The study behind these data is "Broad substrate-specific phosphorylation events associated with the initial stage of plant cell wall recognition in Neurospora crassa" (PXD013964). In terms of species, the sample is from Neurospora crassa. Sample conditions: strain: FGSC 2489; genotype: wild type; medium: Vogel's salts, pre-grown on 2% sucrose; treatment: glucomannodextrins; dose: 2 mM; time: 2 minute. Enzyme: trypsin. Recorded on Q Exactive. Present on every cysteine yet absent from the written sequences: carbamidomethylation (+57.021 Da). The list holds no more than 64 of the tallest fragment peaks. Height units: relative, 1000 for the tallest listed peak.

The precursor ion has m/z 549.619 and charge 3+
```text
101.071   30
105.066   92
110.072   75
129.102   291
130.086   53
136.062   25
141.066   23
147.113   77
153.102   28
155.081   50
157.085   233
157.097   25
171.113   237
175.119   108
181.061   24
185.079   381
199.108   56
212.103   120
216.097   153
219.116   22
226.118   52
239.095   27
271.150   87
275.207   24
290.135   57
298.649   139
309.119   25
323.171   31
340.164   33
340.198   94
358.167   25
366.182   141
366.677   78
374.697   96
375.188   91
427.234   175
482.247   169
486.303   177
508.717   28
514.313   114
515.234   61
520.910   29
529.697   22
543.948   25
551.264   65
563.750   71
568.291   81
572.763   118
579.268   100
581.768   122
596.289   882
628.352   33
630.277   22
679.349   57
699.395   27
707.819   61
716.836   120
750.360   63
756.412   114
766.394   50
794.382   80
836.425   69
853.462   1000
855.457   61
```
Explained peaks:
m/z 175.119: y1
m/z 514.313: y4
m/z 628.352: y5
m/z 699.395: y6
m/z 756.412: y7
m/z 853.462: y8
m/z 427.234: y8++
m/z 271.150: b2
m/z 482.247: b4
m/z 596.289: b5
m/z 298.649: b5++
m/z 794.382: b7
m/z 579.268: b5-NH3
m/z 290.135: b5-NH3++
m/z 568.291: a5
m/z 766.394: a7
m/z 543.948: precursor-NH3+++
m/z 155.081: internal-PG
m/z 171.113: internal-PT-CO
m/z 199.108: internal-PT
m/z 212.103: internal-NP
m/z 226.118: internal-PGA
m/z 340.164: internal-PGAN
m/z 340.198: internal-PNK
Proposed peptides:
1. RNPNNPTPGANPNKR	confident
PTMs: none
Share of listed intensity explained: 55%
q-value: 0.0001
Taxon: Neurospora crassa
Order not fixed by the main ion series: R1-N2, P3-N4, P6-T7, P12-K14